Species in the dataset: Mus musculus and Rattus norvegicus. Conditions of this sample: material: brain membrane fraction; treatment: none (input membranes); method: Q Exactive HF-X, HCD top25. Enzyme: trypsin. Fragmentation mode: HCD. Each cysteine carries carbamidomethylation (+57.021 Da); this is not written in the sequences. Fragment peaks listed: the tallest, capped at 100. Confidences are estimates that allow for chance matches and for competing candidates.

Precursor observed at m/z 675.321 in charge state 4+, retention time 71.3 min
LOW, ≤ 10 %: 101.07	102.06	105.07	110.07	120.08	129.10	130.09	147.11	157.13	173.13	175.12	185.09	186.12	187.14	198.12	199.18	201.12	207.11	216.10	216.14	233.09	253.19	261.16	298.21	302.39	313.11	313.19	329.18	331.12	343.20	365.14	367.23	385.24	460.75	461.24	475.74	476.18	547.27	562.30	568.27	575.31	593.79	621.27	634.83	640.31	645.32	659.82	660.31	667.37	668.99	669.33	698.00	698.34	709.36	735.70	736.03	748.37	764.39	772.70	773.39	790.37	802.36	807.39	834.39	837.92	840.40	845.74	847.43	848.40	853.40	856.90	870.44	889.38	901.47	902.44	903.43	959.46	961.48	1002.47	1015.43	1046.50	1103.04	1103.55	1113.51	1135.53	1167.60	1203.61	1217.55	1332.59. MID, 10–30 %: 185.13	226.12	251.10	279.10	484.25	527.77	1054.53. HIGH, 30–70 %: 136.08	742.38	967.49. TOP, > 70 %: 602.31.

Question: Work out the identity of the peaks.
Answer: 175.12 [y1 +R]; 764.39 [y6]; 460.75 [y7 2+ +R]; 1203.61 [y10 +PGE]; 602.31 [y10 2+]; 659.82 [y11 2+ +D]; 709.36 [y12 2+ +V]; 773.39 [y13 2+ +K]; 837.92 [y14 2+ +E]; 902.44 [y15 2+ +E]; 959.46 [y16 2+ +N]; 668.99 [y17 3+ +S]; 1046.50 [y18 2+ +S]; 698.00 [y18 3+]; 1103.04 [y19 2+ +L]; 735.70 [y19 3+]; 807.39 [y21 3+ +SQ]; 845.74 [y22 3+ +D]; 279.10 [b2 +YD]; 593.79 [y10-NH3 2+]; 476.18 [b4-H2O]; 251.10 [a2]; 313.11 [DSQ-H2O internal]; 329.18 [SQL internal]; 331.12 [DSQ internal]; 343.20 [KVD internal]; 101.07 [immonium Q]; 102.06 [immonium E]; 136.08 [immonium Y]; 669.33 [y17 3+ iso1]; 698.34 [y18 3+ iso1]; 736.03 [y19 3+ iso1]; 1103.55 [y19 2+ iso1]

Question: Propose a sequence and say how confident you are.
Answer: {"YDSQLSSNEEKVDPGERPESYLR": 0.99}

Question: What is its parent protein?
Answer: Zinc transporter ZIP6 (Slc39a6, Q8C145, Mus musculus), residues 483 to 505.

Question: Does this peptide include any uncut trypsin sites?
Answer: Total missed: 1 (after K11).

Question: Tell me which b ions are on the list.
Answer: b2.